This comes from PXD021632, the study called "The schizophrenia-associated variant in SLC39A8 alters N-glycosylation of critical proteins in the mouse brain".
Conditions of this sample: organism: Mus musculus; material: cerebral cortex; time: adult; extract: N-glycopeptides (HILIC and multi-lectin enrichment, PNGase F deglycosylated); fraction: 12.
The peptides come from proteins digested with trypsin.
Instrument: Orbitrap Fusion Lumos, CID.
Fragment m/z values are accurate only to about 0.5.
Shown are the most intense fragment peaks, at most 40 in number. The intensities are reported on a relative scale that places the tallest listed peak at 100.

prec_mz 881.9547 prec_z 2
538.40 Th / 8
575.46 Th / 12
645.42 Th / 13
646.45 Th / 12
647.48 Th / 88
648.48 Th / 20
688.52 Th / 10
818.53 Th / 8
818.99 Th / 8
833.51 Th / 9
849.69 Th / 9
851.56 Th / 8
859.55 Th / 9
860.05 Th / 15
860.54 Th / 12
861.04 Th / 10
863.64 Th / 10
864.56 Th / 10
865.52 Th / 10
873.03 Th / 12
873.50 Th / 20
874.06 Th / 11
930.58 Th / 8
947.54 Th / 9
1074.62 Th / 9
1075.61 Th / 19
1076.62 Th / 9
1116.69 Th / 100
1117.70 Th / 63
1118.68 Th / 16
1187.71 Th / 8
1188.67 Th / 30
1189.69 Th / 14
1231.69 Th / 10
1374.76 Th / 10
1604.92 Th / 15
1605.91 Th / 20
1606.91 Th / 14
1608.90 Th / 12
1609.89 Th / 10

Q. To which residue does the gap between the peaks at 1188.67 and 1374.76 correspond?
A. Spacing 186.09 -> tryptophan (W), residue mass 186.08.

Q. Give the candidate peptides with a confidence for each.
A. [TMT6plex]-SNTDWNQLWTLR (99%)

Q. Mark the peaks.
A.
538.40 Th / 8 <unassigned>
575.46 Th / 12 <y4>
645.42 Th / 13 <unassigned>
646.45 Th / 12 <unassigned>
647.48 Th / 88 <b4>
648.48 Th / 20 <b4 isotope>
688.52 Th / 10 <y5>
818.53 Th / 8 <unassigned>
818.99 Th / 8 <unassigned>
833.51 Th / 9 <b5>
849.69 Th / 9 <unassigned>
851.56 Th / 8 <unassigned>
859.55 Th / 9 <unassigned>
860.05 Th / 15 <unassigned>
860.54 Th / 12 <unassigned>
861.04 Th / 10 <unassigned>
863.64 Th / 10 <unassigned>
864.56 Th / 10 <unassigned>
865.52 Th / 10 <unassigned>
873.03 Th / 12 <p-H2O++>
873.50 Th / 20 <unassigned>
874.06 Th / 11 <unassigned>
930.58 Th / 8 <y7>
947.54 Th / 9 <b6>
1074.62 Th / 9 <unassigned>
1075.61 Th / 19 <b7>
1076.62 Th / 9 <b7 isotope>
1116.69 Th / 100 <y8>
1117.70 Th / 63 <y8 isotope>
1118.68 Th / 16 <unassigned>
1187.71 Th / 8 <unassigned>
1188.67 Th / 30 <b8>
1189.69 Th / 14 <b8 isotope>
1231.69 Th / 10 <y9>
1374.76 Th / 10 <b9>
1604.92 Th / 15 <unassigned>
1605.91 Th / 20 <unassigned>
1606.91 Th / 14 <unassigned>
1608.90 Th / 12 <unassigned>
1609.89 Th / 10 <unassigned>

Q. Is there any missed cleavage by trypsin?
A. Count: 0.